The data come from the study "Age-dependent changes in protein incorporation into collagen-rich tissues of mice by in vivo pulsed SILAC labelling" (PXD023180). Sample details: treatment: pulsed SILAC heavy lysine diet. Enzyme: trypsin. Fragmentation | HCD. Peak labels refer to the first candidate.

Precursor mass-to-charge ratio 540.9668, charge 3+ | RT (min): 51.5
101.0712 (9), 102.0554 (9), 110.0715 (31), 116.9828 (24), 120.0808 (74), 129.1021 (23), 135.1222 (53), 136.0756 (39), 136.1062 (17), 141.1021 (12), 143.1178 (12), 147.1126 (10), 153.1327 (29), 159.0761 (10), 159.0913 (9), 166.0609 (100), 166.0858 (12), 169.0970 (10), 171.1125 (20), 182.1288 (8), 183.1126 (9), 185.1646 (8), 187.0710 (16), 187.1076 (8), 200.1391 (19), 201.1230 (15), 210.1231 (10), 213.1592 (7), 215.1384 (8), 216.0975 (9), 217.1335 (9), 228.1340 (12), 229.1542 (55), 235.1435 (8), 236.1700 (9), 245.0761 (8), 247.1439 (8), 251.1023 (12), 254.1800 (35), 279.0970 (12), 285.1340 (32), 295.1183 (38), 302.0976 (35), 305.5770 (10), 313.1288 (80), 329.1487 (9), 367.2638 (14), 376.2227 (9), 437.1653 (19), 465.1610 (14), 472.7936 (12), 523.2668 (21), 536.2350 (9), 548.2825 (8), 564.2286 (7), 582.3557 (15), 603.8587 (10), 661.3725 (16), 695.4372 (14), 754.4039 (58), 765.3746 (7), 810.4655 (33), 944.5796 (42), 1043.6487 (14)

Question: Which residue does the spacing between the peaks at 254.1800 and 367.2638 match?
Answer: The spacing comes out at 113.0838. That corresponds to leucine or isoleucine (L/I), residue mass 113.0841.

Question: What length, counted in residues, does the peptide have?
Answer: Residue count: 14.

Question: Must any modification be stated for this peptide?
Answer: Yes, it bears a heavy SILAC label on K7 and a heavy SILAC label on K14.

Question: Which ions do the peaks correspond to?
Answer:
* 153.1327 = y1 +K[+6.0201]
* 254.1800 = y2 +T
* 367.2638 = y3 +L
* 582.3557 = y5 +SQ
* 695.4372 = y6 +L
* 810.4655 = y7 +D
* 944.5796 = y8 +K[+6.0201]
* 472.7936 = y8++
* 1043.6487 = y9 +V
* 603.8587 = y10++ +Y
* 661.3725 = y11++ +D
* 754.4039 = y13++ +GE
* 171.1125 = b2 +IG
* 135.1222 = y1-H2O
* 136.1062 = y1-NH3
* 236.1700 = y2-H2O
* 143.1178 = a2
* 302.0976 = GED internal
* 465.1610 = GEDY internal
* 101.0712 = Q immonium
* 102.0554 = E immonium
* 136.0756 = Y immonium

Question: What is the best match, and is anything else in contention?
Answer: IGEDYVK[+6.0201]DLSQLTK[+6.0201]
ID confidence: 99%

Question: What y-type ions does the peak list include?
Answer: y1, y2, y3, y5, y6, y7, y8, y9, y10, y11 and y13.

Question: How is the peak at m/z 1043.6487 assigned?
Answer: The ion at m/z 1043.6487 is y9, corresponding to the last 9 residues (VKDLSQLTK), charge 1+.

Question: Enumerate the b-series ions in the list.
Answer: b2.

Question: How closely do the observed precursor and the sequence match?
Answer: Theoretical m/z = 540.9676, thus error = -1.4 ppm.